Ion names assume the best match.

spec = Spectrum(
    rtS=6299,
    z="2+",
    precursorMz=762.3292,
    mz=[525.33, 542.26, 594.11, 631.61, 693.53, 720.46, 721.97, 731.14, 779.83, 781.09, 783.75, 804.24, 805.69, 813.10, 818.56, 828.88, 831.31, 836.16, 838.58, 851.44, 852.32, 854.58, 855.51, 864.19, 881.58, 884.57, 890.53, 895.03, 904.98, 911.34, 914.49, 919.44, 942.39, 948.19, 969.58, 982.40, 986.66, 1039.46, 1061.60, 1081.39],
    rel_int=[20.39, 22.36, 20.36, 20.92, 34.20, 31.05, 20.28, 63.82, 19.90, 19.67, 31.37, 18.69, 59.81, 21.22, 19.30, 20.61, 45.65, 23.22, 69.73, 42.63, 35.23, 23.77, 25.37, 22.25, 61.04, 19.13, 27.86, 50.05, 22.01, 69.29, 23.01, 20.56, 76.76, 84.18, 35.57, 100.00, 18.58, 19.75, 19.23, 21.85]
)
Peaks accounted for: b6-NH3 525.33; b6 542.26; y6 720.46; b8 804.24; y7 851.44; y8 982.40; b10 1061.60; y9 1081.39
Putative peptide: DNAAAVMMEQPEAF
Confidence: 90%
Mods: none; Molecular formula: C64H98N16O23S2; Error: +0.4 ppm; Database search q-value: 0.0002; From protein: Probable clathrin heavy chain (chc1, Q10161); Protein's organism: Schizosaccharomyces pombe; Residues the ladder does not order: D1-A5, E9-Q10, P11-F14

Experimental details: Organism of origin: Schizosaccharomyces pombe OY26. Sample details: strain: oy26; material: whole cell lysate; extract: in-gel digest with AspN. The protease here was Asp-N. Fragmentation by CID; spectra measured on LTQ Orbitrap Elite. The fragment scans are low resolution (about ±0.5 m/z).